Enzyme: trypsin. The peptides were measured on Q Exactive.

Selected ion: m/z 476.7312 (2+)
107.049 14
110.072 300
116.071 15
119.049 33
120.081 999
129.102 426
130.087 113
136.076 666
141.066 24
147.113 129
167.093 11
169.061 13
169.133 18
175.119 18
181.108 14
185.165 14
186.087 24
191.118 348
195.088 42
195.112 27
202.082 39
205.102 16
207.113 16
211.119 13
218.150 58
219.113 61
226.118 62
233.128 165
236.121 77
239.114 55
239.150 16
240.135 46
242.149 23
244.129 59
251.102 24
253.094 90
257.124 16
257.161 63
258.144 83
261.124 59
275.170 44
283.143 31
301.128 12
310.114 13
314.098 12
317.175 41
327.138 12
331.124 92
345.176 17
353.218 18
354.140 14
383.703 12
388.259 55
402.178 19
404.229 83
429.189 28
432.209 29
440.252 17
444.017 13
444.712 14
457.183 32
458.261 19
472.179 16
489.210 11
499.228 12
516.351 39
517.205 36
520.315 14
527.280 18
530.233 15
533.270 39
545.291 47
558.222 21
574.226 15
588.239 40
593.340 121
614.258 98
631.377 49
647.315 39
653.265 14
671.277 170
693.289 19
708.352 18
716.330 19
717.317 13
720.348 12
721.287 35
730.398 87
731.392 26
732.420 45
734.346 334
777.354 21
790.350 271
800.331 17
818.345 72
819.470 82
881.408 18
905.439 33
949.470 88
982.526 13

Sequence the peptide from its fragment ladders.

The precursor is at m/z 476.7312, its charge is 2+, and its neutral mass is 951.448 Da.

Reading from the C-terminal end, the y series starts at water plus a proton (19.018):
y1 147.113: +128.095 = K
y2 218.150: +71.037 = A
y3 404.229: +186.079 = W
y4 533.270: +129.041 = E
y5 647.315: +114.045 = N
y6 734.346: +87.031 = S
y7 881.408: +147.062 = F
From the last y ion to the intact peptide (MH+): 71.05 = A

This spectrum was matched to AFSNEWAK, which has a computed mass of 951.445 Da.

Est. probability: 0.99
Marked peaks:
120.08 F immonium
129.10 y1-18
191.12 a2
734.35 y6
147.11 y1
130.09 y1-17
331.12 SNE internal
404.23 y3
219.11 b2
218.15 y2
533.27 y4
647.32 y5
517.21 SNEW internal
432.21 y7-18(2+)
402.18 b4-18
716.33 y6-18
881.41 y7
717.32 y6-17
Another precursor seems to contribute: VPYTHDGFYSTDKIQK (4+, m/z 475.49): y2 275.17, y4 516.35, y5 631.38, y6 732.42, y8 982.53